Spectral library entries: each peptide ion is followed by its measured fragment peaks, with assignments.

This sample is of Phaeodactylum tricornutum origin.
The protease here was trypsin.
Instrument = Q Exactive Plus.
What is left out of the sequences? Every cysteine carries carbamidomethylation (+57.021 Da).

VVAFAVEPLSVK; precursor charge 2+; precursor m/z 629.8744
101.071	35	?
102.055	47	imm. E
110.071	45	?
120.080	364	imm. F
129.102	175	y1-H2O
130.086	44	y1-NH3
136.075	126	?
143.117	78	VA-CO internal
147.112	100	y1
171.113	70	VA internal
171.148	999	a2
175.118	59	?
183.148	44	PL-CO internal
191.117	229	AF-CO internal
199.143	767	b2
201.122	41	LS internal
211.143	50	PL internal
219.112	214	AF internal
229.117	44	VE internal
246.180	39	y2
270.180	349	b3
280.163	52	PLS-H2O internal
290.148	143	AFA internal
298.174	73	PLS internal
318.180	89	VAF internal
333.211	124	y3
361.221	50	?
379.232	69	?
389.214	94	VAFA internal
391.196	35	?
397.246	42	?
488.284	33	b5
543.348	616	y5
646.349	41	?
654.378	89	y6-H2O
672.390	161	y6
771.456	234	y7
842.493	315	y8
989.562	177	y9
1060.599	288	y10
Conf.: 0.99

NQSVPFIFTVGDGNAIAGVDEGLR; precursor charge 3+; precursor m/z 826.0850
173.128	40	TV-CO internal
175.119	224	y1
183.148	94	?
201.122	56	TV internal
217.132	119	PF-CO internal
226.081	164	b2-NH3
231.112	107	?
243.108	579	b2
245.128	245	PF internal
254.148	42	?
295.101	95	?
312.129	698	b3-H2O
330.139	126	b3
330.178	38	?
345.223	178	y3
358.212	210	PFI internal
394.169	42	?
411.198	449	b4-H2O
412.193	38	?
429.206	55	b4
474.264	381	y4
505.275	39	PFIF internal
514.219	47	?
588.316	177	?
589.291	188	y5
687.380	41	?
688.363	49	y6
745.381	624	y7
768.391	41	?
790.422	42	?
816.417	999	y8
903.539	50	?
929.502	394	y9
1000.537	140	y10
1085.539	39	?
1119.543	175	?
1162.612	42	?
1171.609	177	y12
1343.647	286	y14
1442.713	39	y15
Conf.: 0.99